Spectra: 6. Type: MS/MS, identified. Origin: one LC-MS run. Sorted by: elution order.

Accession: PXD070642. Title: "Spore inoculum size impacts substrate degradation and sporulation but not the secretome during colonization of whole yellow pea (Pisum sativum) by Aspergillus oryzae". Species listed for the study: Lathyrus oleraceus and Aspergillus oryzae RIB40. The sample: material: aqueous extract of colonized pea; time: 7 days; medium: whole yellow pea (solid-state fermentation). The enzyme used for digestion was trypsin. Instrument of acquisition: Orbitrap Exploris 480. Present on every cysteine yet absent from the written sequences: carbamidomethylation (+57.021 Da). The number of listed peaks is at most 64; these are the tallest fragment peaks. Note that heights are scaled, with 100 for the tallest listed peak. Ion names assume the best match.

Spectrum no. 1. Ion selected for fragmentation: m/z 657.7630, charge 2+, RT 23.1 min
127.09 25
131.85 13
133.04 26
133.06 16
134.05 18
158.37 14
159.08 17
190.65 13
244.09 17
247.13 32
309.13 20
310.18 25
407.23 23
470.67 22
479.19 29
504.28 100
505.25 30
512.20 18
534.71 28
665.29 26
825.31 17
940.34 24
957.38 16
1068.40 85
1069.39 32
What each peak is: 133.04 (imm. C(cam)); 134.05 (y1); 244.09 (int. DQ); 247.13 (y2); 309.13 (b3); 470.67 (b8^2); 505.25 (b5); 534.71 (b9^2); 665.29 (b6); 825.31 (b7); 940.34 (b8); 1068.40 (b9)
Potential peptides:
- GNHPVCCDQID 99%
Matched intensity: 50%; Backbone bonds with an ion: 7 of 10; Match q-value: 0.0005; Order taken from the database: G1-H3, P4-V5

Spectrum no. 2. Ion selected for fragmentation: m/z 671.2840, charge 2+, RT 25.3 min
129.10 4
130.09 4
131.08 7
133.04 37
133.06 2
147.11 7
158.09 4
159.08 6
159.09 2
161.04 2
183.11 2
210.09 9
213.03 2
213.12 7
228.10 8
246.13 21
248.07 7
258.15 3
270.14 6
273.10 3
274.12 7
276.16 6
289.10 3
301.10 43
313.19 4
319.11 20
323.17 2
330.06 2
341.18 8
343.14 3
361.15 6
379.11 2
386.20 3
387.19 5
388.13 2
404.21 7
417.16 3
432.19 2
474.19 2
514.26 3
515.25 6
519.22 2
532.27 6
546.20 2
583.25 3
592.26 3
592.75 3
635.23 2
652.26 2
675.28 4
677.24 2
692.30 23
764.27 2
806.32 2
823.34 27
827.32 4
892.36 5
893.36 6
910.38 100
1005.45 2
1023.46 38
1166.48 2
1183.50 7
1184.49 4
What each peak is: 129.10 (y1-18); 130.09 (y1-17); 131.08 (a2); 133.04 (imm. C(cam)); 147.11 (y1); 159.08 (b2); 246.13 (int. CL-28); 248.07 (int. SC); 258.15 (y2-18); 274.12 (int. CL); 276.16 (y2); 289.10 (int. CQ); 301.10 (b3-18); 319.11 (b3); 343.14 (int. SCL-18); 361.15 (int. SCL); 379.11 (int. SMC); 386.20 (y3-18); 387.19 (y3-17); 404.21 (y3); 417.16 (int. CQQ); 514.26 (y4-18); 515.25 (y4-17); 519.22 (b5); 532.27 (y4); 546.20 (int. CQQE); 583.25 (y9-18^2); 592.26 (y9^2); 592.75 (y9^2 isotope); 675.28 (y5-17); 692.30 (y5); 806.32 (y6-17); 823.34 (y6); 892.36 (y7-18); 893.36 (y7-17); 910.38 (y7); 1005.45 (y8-18); 1023.46 (y8); 1166.48 (y9-17); 1183.50 (y9)
Potential peptides:
- ASCLSMCQQEK 99%
Matched intensity: 84%; Backbone bonds with an ion: 9 of 10; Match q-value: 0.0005; Order taken from the database: A1-S2

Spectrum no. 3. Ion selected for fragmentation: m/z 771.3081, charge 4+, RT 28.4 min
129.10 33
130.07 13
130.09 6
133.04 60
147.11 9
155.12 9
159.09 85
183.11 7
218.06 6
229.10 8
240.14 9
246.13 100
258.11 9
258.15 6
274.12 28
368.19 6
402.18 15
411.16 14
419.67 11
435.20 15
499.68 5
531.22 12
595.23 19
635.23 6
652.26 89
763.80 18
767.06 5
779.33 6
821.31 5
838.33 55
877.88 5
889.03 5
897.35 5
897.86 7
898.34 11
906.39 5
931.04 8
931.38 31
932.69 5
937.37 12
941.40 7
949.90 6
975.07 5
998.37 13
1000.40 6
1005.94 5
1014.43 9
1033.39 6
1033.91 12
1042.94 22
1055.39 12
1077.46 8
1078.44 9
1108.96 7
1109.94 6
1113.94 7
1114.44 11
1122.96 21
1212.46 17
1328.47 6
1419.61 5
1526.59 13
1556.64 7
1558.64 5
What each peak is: 129.10 (y1-18); 130.09 (y1-17); 133.04 (a1); 147.11 (y1); 159.09 (imm. W); 218.06 (int. GC); 246.13 (a2); 258.11 (int. QE); 258.15 (y2-17); 274.12 (b2); 402.18 (b3); 411.16 (y6-17^2); 419.67 (y6^2); 435.20 (y3); 499.68 (y7^2); 531.22 (b4); 595.23 (y4); 635.23 (y5-17); 652.26 (y5); 763.80 (y13^2); 821.31 (y6-17); 838.33 (y6); 877.88 (b15^2); 906.39 (b16^2); 941.40 (b17-17^2); 949.90 (b17^2); 998.37 (y7); 1014.43 (b18^2); 1033.39 (y18^2); 1042.94 (b19^2); 1055.39 (y8); 1114.44 (b20-17^2); 1122.96 (b20^2); 1212.46 (y21^2); 1526.59 (y13); 1556.64 (b13)
Potential peptides:
- CLQEKPTCASDEHPTGSEGCWGCCQK 99%
Matched intensity: 77%; Backbone bonds with an ion: 16 of 25; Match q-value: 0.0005; Order taken from the database: C1-L2, P6-C8, A9-H13, P14-T15, C24-Q25

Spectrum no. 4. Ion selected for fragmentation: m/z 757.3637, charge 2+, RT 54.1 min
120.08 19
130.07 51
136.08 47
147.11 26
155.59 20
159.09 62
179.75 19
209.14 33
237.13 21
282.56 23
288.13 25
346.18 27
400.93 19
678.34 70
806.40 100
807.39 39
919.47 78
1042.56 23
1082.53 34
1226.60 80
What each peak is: 120.08 (imm. F); 136.08 (imm. Y); 159.09 (imm. W); 288.13 (b2); 346.18 (y4); 678.34 (y7); 806.40 (y8); 919.47 (y9); 1082.53 (y10); 1226.60 (y12)
Potential peptides:
- WTGSYIQANFGGGR 90%
Matched intensity: 66%; Backbone bonds with an ion: 6 of 13; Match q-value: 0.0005; Order taken from the database: W1-T2, G3-S4, A8-F10, G11-R14

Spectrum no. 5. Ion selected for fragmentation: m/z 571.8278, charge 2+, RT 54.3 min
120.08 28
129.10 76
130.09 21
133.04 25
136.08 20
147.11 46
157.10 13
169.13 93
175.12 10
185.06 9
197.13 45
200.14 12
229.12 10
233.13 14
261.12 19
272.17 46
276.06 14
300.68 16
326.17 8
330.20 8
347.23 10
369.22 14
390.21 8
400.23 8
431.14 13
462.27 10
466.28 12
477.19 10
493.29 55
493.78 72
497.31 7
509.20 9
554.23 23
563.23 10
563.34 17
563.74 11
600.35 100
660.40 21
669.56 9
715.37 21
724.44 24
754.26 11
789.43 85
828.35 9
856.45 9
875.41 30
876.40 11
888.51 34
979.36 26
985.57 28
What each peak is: 129.10 (a2); 130.09 (y1-17); 147.11 (y1); 157.10 (b2); 330.20 (y3-17); 347.23 (y3); 462.27 (y4); 493.29 (y9^2); 660.40 (y6); 789.43 (y7); 888.51 (y8); 985.57 (y9)
Potential peptides:
- GVPVEVVDSLK isolated at M+1 99%
Matched intensity: 33%; Backbone bonds with an ion: 7 of 10; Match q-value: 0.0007; Order taken from the database: G1-V2, S9-L10

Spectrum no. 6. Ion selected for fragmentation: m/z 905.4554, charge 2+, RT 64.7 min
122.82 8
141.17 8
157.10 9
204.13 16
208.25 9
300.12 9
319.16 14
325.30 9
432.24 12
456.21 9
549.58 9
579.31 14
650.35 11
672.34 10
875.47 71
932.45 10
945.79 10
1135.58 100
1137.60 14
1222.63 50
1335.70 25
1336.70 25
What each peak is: 157.10 (b2); 204.13 (y2); 319.16 (y3); 432.24 (y4); 456.21 (b5-18); 579.31 (y5); 650.35 (y6); 672.34 (int. PQAFLD); 875.47 (y8); 1135.58 (y10); 1222.63 (y11); 1335.70 (y12); 1336.70 (y12 isotope)
Potential peptides:
- VGSTELSPYPQAFLDGK isolated at M+1 99%
Matched intensity: 81%; Backbone bonds with an ion: 10 of 16; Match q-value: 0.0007; Order taken from the database: V1-G2, S3-E5, P8-Y9, P10-Q11, G16-K17